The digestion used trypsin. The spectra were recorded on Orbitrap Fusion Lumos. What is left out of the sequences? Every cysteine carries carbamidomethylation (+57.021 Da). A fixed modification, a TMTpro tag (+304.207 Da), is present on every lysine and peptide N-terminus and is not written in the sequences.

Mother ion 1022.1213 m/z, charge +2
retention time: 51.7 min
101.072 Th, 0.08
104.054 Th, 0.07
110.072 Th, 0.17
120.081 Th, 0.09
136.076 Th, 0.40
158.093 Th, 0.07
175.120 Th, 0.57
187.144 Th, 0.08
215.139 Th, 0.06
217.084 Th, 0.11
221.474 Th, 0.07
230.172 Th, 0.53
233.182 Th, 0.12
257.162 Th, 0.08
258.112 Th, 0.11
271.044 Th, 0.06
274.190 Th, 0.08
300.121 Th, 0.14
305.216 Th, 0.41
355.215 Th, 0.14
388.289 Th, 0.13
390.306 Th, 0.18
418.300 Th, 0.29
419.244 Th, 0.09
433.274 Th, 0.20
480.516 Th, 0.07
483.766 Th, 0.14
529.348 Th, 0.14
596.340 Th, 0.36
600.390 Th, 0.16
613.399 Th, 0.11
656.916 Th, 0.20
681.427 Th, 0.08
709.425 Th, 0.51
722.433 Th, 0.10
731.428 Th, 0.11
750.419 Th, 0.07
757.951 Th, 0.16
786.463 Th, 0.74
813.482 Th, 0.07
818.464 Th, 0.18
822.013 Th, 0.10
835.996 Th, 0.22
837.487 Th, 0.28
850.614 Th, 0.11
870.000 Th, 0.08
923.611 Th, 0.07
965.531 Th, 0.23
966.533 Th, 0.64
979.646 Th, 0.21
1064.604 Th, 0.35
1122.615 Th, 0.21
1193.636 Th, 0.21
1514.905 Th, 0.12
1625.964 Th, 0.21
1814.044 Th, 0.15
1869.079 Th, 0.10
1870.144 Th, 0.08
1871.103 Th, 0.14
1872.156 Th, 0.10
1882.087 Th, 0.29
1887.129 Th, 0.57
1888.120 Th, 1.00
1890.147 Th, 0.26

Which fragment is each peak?
y1+ at 175.120, y2+ at 274.190, y5+ at 529.348, y6+ at 600.390, y7+ at 731.428, y8+ at 818.464, y9+ at 965.531, y10+ at 1064.604, y11+ at 1193.636, y12+ at 1625.964, y12++ at 813.482, b1+ at 418.300, b2+ at 850.614, b3+ at 979.646, b6++ at 656.916, b7++ at 722.433, b8+ at 1514.905, b8++ at 757.951, b9++ at 786.463, b10++ at 835.996, y1-NH3+ at 158.093, y2-NH3+ at 257.162, a1+ at 390.306, imm. M at 104.054, imm. F at 120.081, cleaved tag at 305.216

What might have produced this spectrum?
LKEVFSMAGVVVR 99%